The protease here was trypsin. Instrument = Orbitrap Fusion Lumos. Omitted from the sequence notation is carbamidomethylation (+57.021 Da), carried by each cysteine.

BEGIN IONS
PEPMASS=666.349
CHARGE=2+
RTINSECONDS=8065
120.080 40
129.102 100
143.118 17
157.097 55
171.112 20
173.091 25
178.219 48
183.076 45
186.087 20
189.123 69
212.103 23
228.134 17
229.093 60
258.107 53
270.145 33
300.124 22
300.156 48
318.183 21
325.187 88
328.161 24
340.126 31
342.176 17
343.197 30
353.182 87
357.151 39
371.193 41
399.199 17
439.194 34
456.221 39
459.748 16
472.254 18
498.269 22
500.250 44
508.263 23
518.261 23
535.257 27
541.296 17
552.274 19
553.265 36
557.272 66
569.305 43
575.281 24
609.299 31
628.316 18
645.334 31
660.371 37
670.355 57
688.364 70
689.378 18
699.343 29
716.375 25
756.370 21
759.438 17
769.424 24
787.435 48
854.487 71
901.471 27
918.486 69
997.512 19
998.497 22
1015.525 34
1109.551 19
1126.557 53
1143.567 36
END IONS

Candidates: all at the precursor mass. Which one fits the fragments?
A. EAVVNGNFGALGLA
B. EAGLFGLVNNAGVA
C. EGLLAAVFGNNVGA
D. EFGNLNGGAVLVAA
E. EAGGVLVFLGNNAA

The answer is B. For the b and y ions, the match counts are 1 for A, 10 for B, 1 for C, 0 for D and 2 for E.

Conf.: confident
Annotation: 189.123 y2 | 258.107 b3 | 371.193 b4 | 518.261 b5 | 575.281 b6 | 688.364 b7 | 787.435 b8 | 901.471 b9 | 1015.525 b10 | 1143.567 b12 | 171.112 y2-18 | 228.134 y3-18 | 183.076 b2-18 | 353.182 b4-18 | 500.250 b5-18 | 557.272 b6-18 | 670.355 b7-18 | 769.424 b8-18 | 997.512 b10-18 | 998.497 b10-17 | 1126.557 b12-17 | 173.091 a2 | 343.197 a4 | 660.371 a7 | 759.438 a8 | 318.183 int. GLF | 328.161 int. VNN | 342.176 int. NAGV | 357.151 int. NNAG | 399.199 int. VNNA | 120.080 immonium F